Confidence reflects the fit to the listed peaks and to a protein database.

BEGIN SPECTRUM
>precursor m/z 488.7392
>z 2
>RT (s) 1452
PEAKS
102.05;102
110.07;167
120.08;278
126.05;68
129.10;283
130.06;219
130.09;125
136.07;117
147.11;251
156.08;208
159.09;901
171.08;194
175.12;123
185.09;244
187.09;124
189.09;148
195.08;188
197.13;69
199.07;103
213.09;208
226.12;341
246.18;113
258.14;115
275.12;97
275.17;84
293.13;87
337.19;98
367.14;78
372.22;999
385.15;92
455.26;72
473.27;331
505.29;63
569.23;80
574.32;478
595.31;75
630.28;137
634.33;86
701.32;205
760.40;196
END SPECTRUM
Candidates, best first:
#1 ESWTTPQK 0.99
Chemical formula: C43H65N11O15
Calculated mass: 975.4662 Da
Error: -2.4 ppm
Cleavages seen: 6 of 7
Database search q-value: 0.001
Organism: Flavobacterium johnsoniae
Observed mass: 975.464 Da
Identified fragments: 372.22 is y3, 159.09 is immonium W, 574.32 is y5, 226.12 is int(PQ), 473.27 is y4, 129.10 is y1-H2O, 147.11 is y1, 760.40 is y6, 189.09 is a2, 130.09 is y1-NH3, 258.14 is y2-NH3, 199.07 is b2-H2O, 102.05 is a1, 385.15 is b3-H2O, 275.17 is y2, 455.26 is y4-H2O

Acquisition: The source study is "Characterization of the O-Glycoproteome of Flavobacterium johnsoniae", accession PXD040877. The sample comes from Flavobacterium johnsoniae UW101. Sample details: strain: UW101; extract: SDS-PAGE gel bands, trypsin digest. Peptides were generated by digestion with trypsin. The data come from Orbitrap Fusion Lumos.